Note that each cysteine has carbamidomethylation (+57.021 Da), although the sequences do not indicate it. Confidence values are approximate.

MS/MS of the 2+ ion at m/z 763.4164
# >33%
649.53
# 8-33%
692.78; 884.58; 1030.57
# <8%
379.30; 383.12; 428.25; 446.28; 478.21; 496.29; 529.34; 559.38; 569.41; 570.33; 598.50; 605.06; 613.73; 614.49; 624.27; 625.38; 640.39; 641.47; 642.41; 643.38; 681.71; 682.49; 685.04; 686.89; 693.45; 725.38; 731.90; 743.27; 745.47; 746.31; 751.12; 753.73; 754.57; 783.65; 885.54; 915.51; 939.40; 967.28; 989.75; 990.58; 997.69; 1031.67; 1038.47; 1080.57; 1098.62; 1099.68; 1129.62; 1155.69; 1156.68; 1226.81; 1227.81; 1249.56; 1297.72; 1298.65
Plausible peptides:
- EVPAVDNLELWLK, confident
Modified residues: none | Elemental formula: C71H112N16O21 | Explained intensity: 52% | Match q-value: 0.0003 | Protein: Fumarylacetoacetase-like C-terminal domain-containing protein (KP509_16G019200, A0A8T2T0L1) | Location: 136-148 | Protein's organism: Ceratopteris richardii | Neutral mass: 1524.818 Da
Marked peaks:
1030.57 y8+
1129.62 y9+ +V
1297.72 y11+ +PA
649.53 y11++
783.65 y6-H2O+
640.39 y11-H2O++
754.57 precursor-H2O++
1031.67 y8+ M+1
1298.65 y11+ M+1

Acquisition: Organism: Ceratopteris richardii. Recorded for this sample: run type: fraction series; material: frond extract; extract: native extract, size exclusion chromatography. The peptides come from proteins digested with trypsin. Tandem mass spectra were obtained on Orbitrap Fusion. The fragment scans are low resolution (about ±0.5 m/z).